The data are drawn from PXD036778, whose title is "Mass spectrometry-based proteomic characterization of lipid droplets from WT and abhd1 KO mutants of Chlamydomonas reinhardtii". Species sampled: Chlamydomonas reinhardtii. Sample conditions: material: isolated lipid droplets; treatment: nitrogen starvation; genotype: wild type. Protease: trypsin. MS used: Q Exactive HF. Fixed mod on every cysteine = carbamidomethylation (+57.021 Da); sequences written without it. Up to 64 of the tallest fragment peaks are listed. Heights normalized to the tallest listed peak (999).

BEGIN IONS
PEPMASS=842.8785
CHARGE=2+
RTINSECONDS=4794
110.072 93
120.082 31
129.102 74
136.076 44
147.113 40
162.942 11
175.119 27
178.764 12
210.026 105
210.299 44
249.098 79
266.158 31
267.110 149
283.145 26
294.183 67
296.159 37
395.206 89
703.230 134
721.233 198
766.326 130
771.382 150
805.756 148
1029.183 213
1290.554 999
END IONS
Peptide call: (+42.01)-SHKPDDDYDYLFK
Posterior probability: 0.90
Modified residues: acetylation on the N-terminus
Explained intensity: 64%
Bond coverage: 4 of 12
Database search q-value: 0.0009
Order not shown by the fragments: S1-H2, P4-L11
Ion assignments:
* 1290.554 = y10
* 721.233 = internal PDDDYD
* 267.110 = b2
* 110.072 = Imm-H
* 395.206 = b3
* 249.098 = b2-H2O
* 129.102 = y1-H2O
* 294.183 = y2
* 136.076 = Imm-Y
* 147.113 = y1
* 120.082 = Imm-F